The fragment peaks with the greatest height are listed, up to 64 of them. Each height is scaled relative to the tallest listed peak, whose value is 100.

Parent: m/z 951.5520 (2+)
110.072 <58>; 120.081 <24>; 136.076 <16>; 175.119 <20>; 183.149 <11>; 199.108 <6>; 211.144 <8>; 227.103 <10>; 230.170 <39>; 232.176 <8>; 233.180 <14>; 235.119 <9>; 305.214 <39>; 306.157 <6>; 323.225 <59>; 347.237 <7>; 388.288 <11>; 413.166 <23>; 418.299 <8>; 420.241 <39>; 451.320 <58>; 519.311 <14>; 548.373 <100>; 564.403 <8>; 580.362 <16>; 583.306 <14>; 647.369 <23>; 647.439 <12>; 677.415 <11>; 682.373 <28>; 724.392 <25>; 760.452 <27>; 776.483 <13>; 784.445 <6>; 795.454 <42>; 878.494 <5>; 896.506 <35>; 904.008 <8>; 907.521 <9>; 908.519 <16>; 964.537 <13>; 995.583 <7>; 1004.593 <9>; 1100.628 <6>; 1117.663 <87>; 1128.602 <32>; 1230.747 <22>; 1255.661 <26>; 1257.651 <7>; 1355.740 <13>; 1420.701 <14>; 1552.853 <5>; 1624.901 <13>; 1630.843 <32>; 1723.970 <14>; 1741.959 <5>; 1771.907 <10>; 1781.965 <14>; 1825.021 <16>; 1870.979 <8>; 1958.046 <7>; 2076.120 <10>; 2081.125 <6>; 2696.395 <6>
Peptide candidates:
1. (+304.21)-DVQLFGYQVPK(+304.21) - confident, 99%
Modifications: a TMTpro tag on the N-terminus and a TMTpro tag on K11
Formula: C77[13C]14H142N16[15N]4O23
Monoisotopic mass: 1901.0908 Da
Matched intensity: 32%
Backbone bonds with an ion: 9 of 10
Source protein: Cytochrome P450 2J6-like isoform X1 (LOC103064814, A0A9F2RF71)
Organism: Python bivittatus
Measured neutral mass: 1901.089 Da
Assignments: y2 548.373; y1 451.320; b1 420.241; intact tag 305.214; b4 760.452; b8 1255.661; imm F 120.081; b3 647.369; imm Y 136.076; b2 519.311; b6 964.537; y3 647.439; b5 907.521; y6 995.583

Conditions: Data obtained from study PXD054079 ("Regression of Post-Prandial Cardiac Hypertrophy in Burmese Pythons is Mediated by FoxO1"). organism=Python bivittatus. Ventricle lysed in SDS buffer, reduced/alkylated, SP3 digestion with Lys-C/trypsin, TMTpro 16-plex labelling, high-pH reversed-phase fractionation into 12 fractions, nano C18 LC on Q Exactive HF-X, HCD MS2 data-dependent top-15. Experimental condition: material: heart ventricle tissue; mixed: pooled feeding timepoints (TMT multiplex). Peptides were produced with trypsin as the protease. The instrument in this experiment was Q Exactive HF-X. Fragment m/z values are singly charged equivalents where a charge could be assigned, and as recorded otherwise.